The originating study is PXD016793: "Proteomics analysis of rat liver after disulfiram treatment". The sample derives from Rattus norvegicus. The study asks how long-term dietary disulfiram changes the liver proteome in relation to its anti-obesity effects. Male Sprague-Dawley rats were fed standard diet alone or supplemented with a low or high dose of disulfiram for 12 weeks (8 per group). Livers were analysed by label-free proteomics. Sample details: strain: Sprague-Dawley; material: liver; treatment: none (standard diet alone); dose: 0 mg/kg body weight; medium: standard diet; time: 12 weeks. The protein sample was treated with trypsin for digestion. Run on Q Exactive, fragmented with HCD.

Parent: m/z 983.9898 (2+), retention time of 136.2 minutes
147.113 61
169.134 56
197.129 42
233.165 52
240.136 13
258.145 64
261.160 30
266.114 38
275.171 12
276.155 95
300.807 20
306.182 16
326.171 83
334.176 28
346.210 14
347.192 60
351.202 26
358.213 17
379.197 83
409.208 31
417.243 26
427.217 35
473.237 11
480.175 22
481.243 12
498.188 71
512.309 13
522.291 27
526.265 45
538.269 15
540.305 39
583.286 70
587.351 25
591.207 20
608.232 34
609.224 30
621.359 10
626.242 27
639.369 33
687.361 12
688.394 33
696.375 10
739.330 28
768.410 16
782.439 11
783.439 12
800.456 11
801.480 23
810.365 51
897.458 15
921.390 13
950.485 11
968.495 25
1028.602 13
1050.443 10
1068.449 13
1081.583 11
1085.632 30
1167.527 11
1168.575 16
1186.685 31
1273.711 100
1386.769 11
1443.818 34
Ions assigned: 147.113 = y1 +K, 276.155 = y2 +E, 347.192 = y3 +A, 498.188 = y4 +C[Trioxidation], 626.242 = y5 +Q, 739.330 = y6 +I, 810.365 = y7 +A, 1068.449 = y9 +EE, 1167.527 = y10 +V, 261.160 = b2 +IF, 358.213 = b3 +P, 800.456 = b7, 258.145 = y2-H2O, 480.175 = y4-H2O, 608.232 = y5-H2O, 609.224 = y5-NH3, 921.390 = y8-H2O, 1050.443 = y9-H2O, 782.439 = b7-H2O, 233.165 = a2, 326.171 = int PVE, 427.217 = int PVET, 473.237 = int FPVE, 540.305 = int PVETL, 639.369 = int PVETLV
Candidate: IFPVETLVEEAIQC[Trioxidation]AEK
Match probability: 0.90
Lower-ranked matches: nothing close
Modifications: trioxidation on C14
Backbone bonds with an ion: 11 of 16
Organism: Rattus norvegicus
Stretches of unproven order: I1-F2, V4-L7